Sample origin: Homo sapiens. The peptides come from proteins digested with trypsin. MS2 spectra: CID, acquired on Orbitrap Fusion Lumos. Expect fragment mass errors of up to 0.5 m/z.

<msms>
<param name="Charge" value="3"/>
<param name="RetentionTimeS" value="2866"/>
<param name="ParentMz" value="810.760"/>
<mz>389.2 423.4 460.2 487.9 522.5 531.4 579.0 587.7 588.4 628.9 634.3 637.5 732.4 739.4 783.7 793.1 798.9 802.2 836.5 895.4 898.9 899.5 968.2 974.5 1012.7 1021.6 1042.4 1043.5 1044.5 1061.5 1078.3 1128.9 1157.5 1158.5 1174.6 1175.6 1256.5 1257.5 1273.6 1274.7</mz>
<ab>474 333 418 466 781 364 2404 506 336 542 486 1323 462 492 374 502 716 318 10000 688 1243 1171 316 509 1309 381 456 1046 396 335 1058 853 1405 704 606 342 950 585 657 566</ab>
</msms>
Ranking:
1) [+229.1629]-IFNQLESIVDFNM[+15.9949]SSALTR (confident, 99%)
Mods: a TMT 6/10/11-plex tag on the N-terminus and oxidation on M13; Molecular formula: C104[13C]4H173N26[15N]O34S; Calculated monoisotopic mass: 2429.2464 Da; Matched intensity: 52%; Cleavages seen: 12 of 18; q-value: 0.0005; Protein's organism: Homo sapiens; Order not shown by the fragments: I1-Q4, L5-E6, N12-M13
Peak assignments: y3 (389.2); y4 (460.2); y10²⁺ or b8-H2O²⁺ (579.0); y6 (634.3); b9²⁺ (637.5); b4 (732.4); y8 (895.4); b13²⁺ (898.9); b6 (974.5); b16-H2O²⁺ (1012.7); b16²⁺ (1021.6); y9 (1042.4); b7-H2O (1043.5); b7 (1061.5); b17²⁺ (1078.3); b18²⁺ (1128.9); y10 (1157.5); y10 isotope (1158.5); b8 (1174.6); b8 isotope (1175.6); y11 (1256.5); y11 isotope (1257.5); b9 (1273.6); b9 isotope (1274.7)